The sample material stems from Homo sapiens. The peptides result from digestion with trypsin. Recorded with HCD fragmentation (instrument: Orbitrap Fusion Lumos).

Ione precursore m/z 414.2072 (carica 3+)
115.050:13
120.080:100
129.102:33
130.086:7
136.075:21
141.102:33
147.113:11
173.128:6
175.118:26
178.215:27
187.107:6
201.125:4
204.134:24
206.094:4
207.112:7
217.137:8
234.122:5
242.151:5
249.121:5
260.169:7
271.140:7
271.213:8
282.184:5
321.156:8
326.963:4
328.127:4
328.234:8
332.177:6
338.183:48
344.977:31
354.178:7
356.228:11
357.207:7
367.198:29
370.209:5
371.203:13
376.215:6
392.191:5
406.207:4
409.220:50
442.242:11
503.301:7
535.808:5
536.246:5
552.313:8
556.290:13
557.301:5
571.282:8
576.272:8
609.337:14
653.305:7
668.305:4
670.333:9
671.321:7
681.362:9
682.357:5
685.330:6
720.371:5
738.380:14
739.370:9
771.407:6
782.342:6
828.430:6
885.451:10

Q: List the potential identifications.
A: K[GG]QAENFAYR
Est. probability: 99%
Alternative assignments: none found

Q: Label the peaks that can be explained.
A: 120.080 imm. F; 136.075 imm. Y; 175.118 y1; 321.156 y2-NH3; 338.183 y2; 354.178 b2-NH3; 371.203 b2; 392.191 y3-NH3; 409.220 y3; 442.242 b3; 556.290 y4; 571.282 b4; 653.305 y5-NH3; 668.305 b5-NH3; 670.333 y5; 685.330 b5; 782.342 y6-NH3

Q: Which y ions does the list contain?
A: y1, y2, y3, y4 and y5.